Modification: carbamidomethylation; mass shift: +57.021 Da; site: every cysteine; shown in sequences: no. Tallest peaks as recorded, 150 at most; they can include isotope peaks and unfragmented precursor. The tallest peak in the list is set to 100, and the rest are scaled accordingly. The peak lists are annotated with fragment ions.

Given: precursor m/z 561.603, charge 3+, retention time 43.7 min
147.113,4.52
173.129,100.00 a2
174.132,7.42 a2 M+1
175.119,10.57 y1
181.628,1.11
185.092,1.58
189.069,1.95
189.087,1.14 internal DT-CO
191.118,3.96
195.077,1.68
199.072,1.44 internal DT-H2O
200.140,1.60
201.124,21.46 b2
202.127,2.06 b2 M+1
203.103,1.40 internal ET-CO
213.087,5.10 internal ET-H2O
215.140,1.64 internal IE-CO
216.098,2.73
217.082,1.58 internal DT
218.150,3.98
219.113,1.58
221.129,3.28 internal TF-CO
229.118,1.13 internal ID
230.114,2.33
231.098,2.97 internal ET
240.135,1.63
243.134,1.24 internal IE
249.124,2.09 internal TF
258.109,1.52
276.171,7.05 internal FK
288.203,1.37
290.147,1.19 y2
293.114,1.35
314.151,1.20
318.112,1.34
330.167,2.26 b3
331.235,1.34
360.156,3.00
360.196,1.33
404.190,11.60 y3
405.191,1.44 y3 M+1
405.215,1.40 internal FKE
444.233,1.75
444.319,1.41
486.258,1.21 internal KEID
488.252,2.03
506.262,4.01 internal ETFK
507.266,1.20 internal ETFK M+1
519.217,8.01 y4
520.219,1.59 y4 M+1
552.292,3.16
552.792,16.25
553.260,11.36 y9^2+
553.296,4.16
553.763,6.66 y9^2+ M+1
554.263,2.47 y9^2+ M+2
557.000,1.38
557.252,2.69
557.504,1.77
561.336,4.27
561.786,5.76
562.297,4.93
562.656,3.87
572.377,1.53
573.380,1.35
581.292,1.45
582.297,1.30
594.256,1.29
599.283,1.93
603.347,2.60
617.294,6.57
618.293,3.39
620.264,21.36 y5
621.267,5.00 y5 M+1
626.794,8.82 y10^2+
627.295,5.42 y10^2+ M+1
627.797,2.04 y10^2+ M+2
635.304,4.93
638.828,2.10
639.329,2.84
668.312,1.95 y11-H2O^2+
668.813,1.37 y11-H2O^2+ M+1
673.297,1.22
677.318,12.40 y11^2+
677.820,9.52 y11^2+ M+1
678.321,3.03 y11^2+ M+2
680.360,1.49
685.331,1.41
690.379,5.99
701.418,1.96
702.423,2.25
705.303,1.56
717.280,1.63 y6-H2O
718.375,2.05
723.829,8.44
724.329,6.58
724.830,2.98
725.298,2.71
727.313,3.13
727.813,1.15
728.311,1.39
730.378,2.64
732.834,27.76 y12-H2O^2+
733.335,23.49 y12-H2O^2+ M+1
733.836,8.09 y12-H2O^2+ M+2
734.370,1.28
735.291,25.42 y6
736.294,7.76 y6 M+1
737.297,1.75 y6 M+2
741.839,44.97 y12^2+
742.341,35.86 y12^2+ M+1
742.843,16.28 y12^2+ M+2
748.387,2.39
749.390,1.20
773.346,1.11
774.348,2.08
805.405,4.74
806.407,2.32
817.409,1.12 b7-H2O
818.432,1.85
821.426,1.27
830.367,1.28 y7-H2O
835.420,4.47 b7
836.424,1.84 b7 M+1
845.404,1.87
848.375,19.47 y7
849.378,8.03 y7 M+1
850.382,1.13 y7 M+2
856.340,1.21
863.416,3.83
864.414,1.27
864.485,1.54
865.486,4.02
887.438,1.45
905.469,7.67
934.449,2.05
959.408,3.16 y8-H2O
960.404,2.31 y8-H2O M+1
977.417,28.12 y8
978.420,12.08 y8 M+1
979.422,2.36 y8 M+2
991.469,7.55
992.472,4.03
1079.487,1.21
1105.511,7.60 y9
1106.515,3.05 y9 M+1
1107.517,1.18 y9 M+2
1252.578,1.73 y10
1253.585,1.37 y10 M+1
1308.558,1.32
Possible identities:
  SIETFKEIDTDNDR (99%)
Modifications: none | Chemical formula: C70H111N19O29 | Intensity explained: 72% | Bond coverage: 12 of 13 | Precursor neutral mass: 1681.787 Da | Residues the ladder does not order: S1-I2

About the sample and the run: Biological source: Cricetulus griseus. Experimental condition: strain: CHO-K1GS (non-antibody producing); material: cell pellet; medium: CD FortiCHO with 4 mM L-glutamine; treatment: cycloheximide before harvest; dose: 100 µg/ml for 5 min; time: 96 h (exponential phase). Protease for the digest: trypsin. Spectra from Orbitrap Eclipse, fragmentation method HCD.